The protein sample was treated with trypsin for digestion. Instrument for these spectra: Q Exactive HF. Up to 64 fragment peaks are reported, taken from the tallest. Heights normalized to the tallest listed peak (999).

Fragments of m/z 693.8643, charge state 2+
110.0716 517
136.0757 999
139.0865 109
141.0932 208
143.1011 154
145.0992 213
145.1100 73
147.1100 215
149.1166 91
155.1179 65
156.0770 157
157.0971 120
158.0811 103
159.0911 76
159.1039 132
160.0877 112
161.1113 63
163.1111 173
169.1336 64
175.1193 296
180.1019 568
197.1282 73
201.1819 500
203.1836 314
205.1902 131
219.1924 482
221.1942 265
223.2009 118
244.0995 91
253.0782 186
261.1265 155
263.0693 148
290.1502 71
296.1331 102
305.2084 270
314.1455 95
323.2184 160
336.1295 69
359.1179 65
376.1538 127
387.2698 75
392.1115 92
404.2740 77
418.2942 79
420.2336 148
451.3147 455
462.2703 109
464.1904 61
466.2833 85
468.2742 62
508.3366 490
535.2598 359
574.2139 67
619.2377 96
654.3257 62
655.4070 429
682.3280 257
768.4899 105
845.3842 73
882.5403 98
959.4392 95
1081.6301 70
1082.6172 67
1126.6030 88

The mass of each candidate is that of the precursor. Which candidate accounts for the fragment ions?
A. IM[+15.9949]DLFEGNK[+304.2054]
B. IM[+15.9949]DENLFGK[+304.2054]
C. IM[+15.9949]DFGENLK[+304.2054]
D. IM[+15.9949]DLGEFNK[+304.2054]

B, sequence IM[+15.9949]DENLFGK[+304.2054].

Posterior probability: 99%
Peak annotations: b2-CH4SO 197.1282; b2 261.1265; b3 376.1538; y1 451.3147; y2 508.3366; b5 619.2377; y3 655.4070; y4 768.4899; y5 882.5403; y7 1126.6030